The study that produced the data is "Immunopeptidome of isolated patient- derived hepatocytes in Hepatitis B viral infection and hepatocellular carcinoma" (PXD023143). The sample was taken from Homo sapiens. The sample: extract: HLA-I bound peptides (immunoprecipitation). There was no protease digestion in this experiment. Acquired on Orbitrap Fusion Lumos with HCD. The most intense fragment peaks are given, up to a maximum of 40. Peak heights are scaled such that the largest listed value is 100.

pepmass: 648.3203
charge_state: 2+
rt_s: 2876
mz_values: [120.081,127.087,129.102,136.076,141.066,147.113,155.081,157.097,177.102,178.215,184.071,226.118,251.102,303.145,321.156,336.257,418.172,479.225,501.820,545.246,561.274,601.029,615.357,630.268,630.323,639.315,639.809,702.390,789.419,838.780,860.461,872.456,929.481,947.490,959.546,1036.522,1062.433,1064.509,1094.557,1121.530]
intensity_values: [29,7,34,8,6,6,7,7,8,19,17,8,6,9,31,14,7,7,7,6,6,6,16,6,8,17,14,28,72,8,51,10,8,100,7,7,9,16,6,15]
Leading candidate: GSGFSASSGRGLGVG (high)
Chemical formula: C53H86N18O20; Error: -0.4 ppm; Share of listed intensity explained: 64%; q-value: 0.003; Protein match: Keratin, type II cytoskeletal 5 (KRT5, P13647); Neutral mass: 1294.626 Da
Fragment assignments: y11 (947.490) | y9 (789.419) | y10 (860.461) | imm F (120.081) | y8 (702.390) | b3-H2O (184.071) | precursor-H2O²⁺ (639.315) | y7 (615.357) | b12 (1064.509) | b13 (1121.530) | precursor-NH3²⁺ (639.809) | y11-H2O (929.481) | y2-H2O (157.097) | b5-H2O (418.172) | a12 (1036.522) | b13²⁺ (561.274) | y12 (1094.557)